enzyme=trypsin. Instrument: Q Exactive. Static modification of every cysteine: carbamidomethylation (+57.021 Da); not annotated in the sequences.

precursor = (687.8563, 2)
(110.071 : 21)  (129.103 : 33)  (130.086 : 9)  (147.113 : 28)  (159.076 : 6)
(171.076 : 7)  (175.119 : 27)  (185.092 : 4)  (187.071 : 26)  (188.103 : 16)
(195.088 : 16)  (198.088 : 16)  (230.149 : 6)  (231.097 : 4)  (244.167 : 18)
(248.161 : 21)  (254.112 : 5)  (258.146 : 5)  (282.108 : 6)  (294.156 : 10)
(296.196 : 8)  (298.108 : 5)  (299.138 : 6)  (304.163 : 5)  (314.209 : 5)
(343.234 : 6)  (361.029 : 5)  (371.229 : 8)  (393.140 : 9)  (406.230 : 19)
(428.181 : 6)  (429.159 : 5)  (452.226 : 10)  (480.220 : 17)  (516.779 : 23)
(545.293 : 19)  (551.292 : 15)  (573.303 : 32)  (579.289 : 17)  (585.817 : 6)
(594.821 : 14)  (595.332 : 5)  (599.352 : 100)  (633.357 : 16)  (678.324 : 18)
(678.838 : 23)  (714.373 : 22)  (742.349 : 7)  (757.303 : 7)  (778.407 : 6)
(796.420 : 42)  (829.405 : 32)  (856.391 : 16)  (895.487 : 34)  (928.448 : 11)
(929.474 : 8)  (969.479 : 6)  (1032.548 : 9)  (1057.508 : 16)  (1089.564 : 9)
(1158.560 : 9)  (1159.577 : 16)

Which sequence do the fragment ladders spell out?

A neutral mass of 1373.698 Da follows from the precursor at m/z 687.8563 with charge 2+.

Here is the y series, read from the C-terminus and starting from water plus a proton (19.018):
y1 147.113: +128.095 = K
y2 248.161: +101.048 = T
y4 406.230: +158.069 = tentatively A + S, or G + T, order unknown
y6 633.357: +227.127 = tentatively A + R, or L/I + N, or Q + V, order unknown
y7 796.420: +163.063 = Y
y8 895.487: +99.067 = V
y9 1032.548: +137.061 = H
y10 1089.564: +57.016 = G
Remaining mass between the last y ion and MH+: 285.14 = tentatively E + R, or V + W, order unknown

Series: b; read from: N-terminus; start: a proton (1.007):
b 187.071: +186.064 = tentatively W, or A + D, or E + G, order unknown
b 480.220: +293.149 = tentatively H + R, order unknown
b 579.289: +99.069 = V
b 742.349: +163.060 = Y
b 856.391: +114.042 = N
b 969.479: +113.088 = L/I

Joining the ladders at b 187.071 and y 1089.564: 99.08 = V

What the steps support is {186.064}VGHVYNL{158.069}TK; they leave the rest open. L is written for L/I.

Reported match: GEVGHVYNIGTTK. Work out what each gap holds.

186.064: GE, 186.064 by calculation
158.069: GT, 158.069 by calculation
Peptide mass: 1373.694 Da (calculated).

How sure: 99%
Assigned peaks:
110.07 → H immonium
129.10 → y1-H2O
130.09 → y1-NH3
147.11 → y1
159.08 → a2
187.07 → b2
195.09 → internal GH
230.15 → y2-H2O
248.16 → y2
258.15 → a3
294.16 → internal VGH
406.23 → y4
452.23 → a5
480.22 → b5
516.78 → y9²⁺
545.29 → y10²⁺
551.29 → a6
579.29 → b6
585.82 → y11-H2O²⁺
594.82 → y11²⁺
633.36 → y6
742.35 → b7
778.41 → y7-H2O
796.42 → y7
856.39 → b8
895.49 → y8
969.48 → b9
1032.55 → y9
1089.56 → y10
Probably mixed in: QSTEVDDPVVER, charge 2, m/z 687.33; its peaks: y1 175.12, y2 304.16, y5 599.35, y6 714.37, y7 829.41, y10 1158.56